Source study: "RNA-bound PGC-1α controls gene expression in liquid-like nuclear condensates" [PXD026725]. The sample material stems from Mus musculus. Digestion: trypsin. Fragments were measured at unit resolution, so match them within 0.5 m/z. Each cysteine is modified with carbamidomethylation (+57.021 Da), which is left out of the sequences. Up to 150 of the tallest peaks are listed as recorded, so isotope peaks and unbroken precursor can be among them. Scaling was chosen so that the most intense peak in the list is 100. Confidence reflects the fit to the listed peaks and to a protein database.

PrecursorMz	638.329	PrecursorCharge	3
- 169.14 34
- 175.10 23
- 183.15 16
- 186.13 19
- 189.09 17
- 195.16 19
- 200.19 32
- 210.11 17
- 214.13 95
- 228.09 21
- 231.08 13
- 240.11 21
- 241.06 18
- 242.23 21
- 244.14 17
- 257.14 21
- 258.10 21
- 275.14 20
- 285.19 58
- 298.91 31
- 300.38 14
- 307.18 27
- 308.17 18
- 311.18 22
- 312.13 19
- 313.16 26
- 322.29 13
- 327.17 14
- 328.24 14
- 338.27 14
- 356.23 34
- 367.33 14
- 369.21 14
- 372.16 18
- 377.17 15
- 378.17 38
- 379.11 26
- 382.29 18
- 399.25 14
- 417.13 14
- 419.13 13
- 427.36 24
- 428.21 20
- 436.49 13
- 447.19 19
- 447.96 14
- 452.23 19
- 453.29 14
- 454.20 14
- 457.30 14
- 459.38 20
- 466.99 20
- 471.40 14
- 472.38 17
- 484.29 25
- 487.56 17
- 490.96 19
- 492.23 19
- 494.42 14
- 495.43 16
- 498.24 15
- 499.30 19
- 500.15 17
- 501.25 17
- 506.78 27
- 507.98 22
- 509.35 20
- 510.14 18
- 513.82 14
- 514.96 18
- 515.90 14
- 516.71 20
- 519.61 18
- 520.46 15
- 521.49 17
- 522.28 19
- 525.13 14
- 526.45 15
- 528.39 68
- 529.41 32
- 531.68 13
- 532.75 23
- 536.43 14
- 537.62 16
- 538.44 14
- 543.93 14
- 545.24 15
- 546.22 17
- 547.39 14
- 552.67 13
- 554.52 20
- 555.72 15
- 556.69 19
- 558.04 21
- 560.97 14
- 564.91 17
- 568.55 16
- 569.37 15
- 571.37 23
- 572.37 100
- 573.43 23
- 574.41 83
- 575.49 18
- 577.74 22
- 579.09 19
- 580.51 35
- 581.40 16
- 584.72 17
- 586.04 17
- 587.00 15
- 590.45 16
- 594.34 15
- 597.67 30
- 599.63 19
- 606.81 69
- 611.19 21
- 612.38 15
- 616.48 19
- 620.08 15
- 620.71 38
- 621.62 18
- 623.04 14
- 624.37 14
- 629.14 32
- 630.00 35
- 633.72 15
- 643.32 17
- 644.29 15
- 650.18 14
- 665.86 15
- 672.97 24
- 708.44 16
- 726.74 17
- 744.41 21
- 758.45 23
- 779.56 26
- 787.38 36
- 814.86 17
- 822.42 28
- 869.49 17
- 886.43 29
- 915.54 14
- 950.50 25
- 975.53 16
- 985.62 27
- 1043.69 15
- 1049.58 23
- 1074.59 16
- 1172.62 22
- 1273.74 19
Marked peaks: 186.13 = a3, 214.13 = b3, 275.14 = y2, 285.19 = b4, 356.23 = b5, 471.40 = y4, 498.24 = b7, 522.28 = y10^2, 528.39 = y5, 529.41 = y5 M+1, 643.32 = y6, 672.97 = y13^2, 708.44 = y14^2, 779.56 = y16^2, 787.38 = y8, 915.54 = y9, 1172.62 = y11, 1273.74 = y12
Ranking:
* AAAAAAAAATEQQGSN(+0.98)GPVKK [0.90]
Theoretical neutral mass: 1911.9650 Da; Intensity explained: 17%; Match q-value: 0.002; From protein: Beta-sarcoglycan (Sgcb, P82349); Protein positions: 2-22; Species: Mus musculus; Order taken from the database: G14-S15, P18-V19